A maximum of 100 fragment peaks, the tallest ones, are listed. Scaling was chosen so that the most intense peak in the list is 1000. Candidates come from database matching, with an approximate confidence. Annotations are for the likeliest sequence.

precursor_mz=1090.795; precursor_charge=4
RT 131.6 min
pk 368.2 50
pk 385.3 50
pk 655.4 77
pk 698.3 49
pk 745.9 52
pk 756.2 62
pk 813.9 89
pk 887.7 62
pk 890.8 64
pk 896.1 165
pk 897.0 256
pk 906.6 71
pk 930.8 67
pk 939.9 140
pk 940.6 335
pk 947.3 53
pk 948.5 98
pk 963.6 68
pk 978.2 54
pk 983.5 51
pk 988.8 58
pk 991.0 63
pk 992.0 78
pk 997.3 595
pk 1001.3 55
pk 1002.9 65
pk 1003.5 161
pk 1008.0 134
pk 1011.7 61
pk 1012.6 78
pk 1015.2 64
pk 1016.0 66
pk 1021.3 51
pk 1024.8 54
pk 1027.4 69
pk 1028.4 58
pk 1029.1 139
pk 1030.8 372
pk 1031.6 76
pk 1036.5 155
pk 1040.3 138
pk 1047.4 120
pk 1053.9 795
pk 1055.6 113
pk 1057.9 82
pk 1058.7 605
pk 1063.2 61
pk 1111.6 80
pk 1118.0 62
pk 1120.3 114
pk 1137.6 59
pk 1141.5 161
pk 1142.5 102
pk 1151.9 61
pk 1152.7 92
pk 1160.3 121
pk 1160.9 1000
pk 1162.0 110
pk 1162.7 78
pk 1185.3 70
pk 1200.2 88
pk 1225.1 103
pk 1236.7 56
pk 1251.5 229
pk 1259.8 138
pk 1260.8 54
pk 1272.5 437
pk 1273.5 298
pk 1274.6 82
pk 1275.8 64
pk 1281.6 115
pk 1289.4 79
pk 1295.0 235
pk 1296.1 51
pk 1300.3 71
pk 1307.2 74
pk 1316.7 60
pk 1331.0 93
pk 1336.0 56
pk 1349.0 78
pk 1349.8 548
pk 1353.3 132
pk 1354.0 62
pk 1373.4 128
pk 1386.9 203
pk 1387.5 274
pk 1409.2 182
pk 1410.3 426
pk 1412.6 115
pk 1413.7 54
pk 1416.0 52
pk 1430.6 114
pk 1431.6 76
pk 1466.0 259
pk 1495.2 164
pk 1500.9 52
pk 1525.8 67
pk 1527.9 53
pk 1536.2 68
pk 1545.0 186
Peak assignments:
| m/z | ion |
|---|---|
| 1003.5 | y_9 |
| 1272.5 | y_12 +PDG |
| 1373.4 | y_13 +T |
| 1430.6 | y_14 +G |
| 997.3 | b_18++ |
| 1160.9 | b_21++ +PMV |
| 1259.8 | b_23++ +PT |
| 1409.2 | b_25++ +WI |
| 939.9 | b_25+++ |
| 1466.0 | b_26++ +I |
| 1545.0 | b_28++ +GT |
| 1295.0 | b_36+++ |
| 1386.9 | b_38+++ +YL |
| 1412.6 | y_14-H2O |
| 1225.1 | y_23-H2O++ |
| 1200.2 | b_22-H2O++ |
| 1273.5 | y_12 isotope |
| 1431.6 | y_14 isotope |
ID: DRFVSELYKGLTTNPGDVPMVPTWIIGTPDGNEHGSYLAL
Match confidence: highly likely, 90%
Elemental formula: C197H299N49O61S | Bonds covered: 10 of 39 | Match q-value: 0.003 | Organism: Schizosaccharomyces pombe | Measured neutral mass: 4359.151 Da | Stretches of unproven order: D1-V18, P19-V21, P22-T23, W24-I25, P29-G31, N32-S36, Y37-L38, A39-L40

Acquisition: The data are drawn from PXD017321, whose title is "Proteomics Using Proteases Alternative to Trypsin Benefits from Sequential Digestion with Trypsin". Source organism: Schizosaccharomyces pombe OY26. Experimental condition: strain: oy26; material: whole cell lysate; extract: in-gel digest with AspN. The peptides result from digestion with Asp-N. Which instrument and fragmentation? LTQ Orbitrap Elite and CID. Expect fragment mass errors of up to 0.5 m/z.